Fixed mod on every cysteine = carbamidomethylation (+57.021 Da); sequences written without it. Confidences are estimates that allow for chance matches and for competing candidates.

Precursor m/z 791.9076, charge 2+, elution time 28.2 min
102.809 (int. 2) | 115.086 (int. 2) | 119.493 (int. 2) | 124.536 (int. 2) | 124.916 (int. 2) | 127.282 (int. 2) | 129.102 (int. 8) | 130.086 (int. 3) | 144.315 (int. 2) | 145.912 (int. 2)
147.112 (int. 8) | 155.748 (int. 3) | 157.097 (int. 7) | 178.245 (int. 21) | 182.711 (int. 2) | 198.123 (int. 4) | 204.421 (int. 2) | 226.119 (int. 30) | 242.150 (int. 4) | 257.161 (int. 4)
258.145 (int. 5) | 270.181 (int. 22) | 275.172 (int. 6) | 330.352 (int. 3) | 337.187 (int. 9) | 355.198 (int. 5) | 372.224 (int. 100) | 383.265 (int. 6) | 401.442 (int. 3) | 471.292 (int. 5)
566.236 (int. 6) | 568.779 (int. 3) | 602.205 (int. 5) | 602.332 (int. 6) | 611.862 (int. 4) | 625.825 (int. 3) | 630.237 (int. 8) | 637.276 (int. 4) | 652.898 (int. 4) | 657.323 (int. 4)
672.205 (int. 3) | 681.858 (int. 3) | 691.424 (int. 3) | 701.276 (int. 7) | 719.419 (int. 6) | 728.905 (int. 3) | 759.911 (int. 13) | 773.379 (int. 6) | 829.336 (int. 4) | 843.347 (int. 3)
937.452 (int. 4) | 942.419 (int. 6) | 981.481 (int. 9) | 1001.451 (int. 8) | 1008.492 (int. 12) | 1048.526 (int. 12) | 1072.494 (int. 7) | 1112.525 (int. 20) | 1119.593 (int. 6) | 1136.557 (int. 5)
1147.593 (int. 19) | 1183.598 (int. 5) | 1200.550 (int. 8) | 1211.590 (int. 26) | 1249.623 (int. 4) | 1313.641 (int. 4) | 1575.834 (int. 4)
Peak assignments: y1 147.112, y2 275.172, y3 372.224, y4 471.292, y5 602.332, y8 1001.451, y9 1072.494, y10 1200.550, y11 1313.641, y11 2+ 657.323, b2 157.097, b3 270.181, b4 383.265, b7 719.419, b9 981.481, b10 1112.525, b11 1211.590, y1-NH3 130.086, y2-H2O 257.161, y2-NH3 258.145, y3-NH3 355.198, y8-CH4SO 937.452, y9-CH4SO 1008.492, y10-CH4SO 1136.557, b10-CH4SO 1048.526, b11-CH4SO 1147.593, a2 129.102, a7 691.424, a11 1183.598, parent-CH4SO 2+ 759.911, int. PQ-CO 198.123, int. PQ 226.119, int. LQ 242.150
Candidate: GVILQAHM[Oxidation]DMVPQK
Probability correct: 0.99
Other possibilities: none found
Chemical formula: C68H115N19O20S2
Theoretical neutral mass: 1581.8007 Da
Error: -0.0 ppm
Share of listed intensity explained: 73%
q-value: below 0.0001
Stretches of unproven order: G1-V2, M8-D9

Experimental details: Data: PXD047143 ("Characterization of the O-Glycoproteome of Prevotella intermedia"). The sample material stems from Prevotella intermedia ATCC 25611 = DSM 20706. Enzymatic digestion was performed using trypsin. Instrument = Orbitrap Fusion Lumos.